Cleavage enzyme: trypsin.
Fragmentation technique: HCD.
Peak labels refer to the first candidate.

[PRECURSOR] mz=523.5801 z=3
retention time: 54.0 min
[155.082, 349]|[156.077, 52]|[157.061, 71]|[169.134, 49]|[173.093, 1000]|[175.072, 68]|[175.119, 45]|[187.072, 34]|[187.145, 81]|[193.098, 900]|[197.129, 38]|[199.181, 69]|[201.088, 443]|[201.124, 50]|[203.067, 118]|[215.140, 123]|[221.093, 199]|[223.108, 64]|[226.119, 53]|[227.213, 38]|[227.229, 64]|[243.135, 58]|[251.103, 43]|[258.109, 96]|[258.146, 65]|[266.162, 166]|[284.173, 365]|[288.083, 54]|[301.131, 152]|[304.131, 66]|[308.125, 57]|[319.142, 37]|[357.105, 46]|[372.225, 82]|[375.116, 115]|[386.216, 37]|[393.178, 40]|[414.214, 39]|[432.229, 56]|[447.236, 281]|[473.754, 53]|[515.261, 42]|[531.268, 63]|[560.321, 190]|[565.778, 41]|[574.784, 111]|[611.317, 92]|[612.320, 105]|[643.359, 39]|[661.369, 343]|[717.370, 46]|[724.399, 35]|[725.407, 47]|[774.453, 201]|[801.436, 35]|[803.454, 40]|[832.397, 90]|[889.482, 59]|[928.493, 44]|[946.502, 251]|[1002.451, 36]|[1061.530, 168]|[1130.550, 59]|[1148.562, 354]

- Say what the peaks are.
  284.173	y2
447.236	y3
560.321	y4
661.369	y5
774.453	y6
889.482	y7
946.502	y8
473.754	y8 2+
1061.530	y9
531.268	y9 2+
1148.562	y10
574.784	y10 2+
201.088	b2
258.109	b3
266.162	y2-H2O
643.359	y5-H2O
928.493	y8-H2O
1130.550	y10-H2O
565.778	y10-H2O 2+
173.093	a2
175.072	int. SD-CO
187.072	int. EG
187.145	int. LT-CO
193.098	int. GY-CO
197.129	int. LT-H2O
203.067	int. SD
215.140	int. LT
221.093	int. GY
223.108	int. YS-CO
251.103	int. YS
288.083	int. DGD
301.131	int. YH
308.125	int. GYS
375.116	int. SDGD
414.214	int. LYH
515.261	int. TLYH

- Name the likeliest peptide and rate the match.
  AEGYSDGDLTLYHK
Conf.: confident

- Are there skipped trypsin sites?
  No, none.

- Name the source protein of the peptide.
  Pre-rRNA 2'-O-ribose RNA methyltransferase FTSJ3 isoform X1 (ftsj3, A0AC58IDS8), residues 238 to 251.

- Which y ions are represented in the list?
  y2, y3, y4, y5, y6, y7, y8, y9 and y10.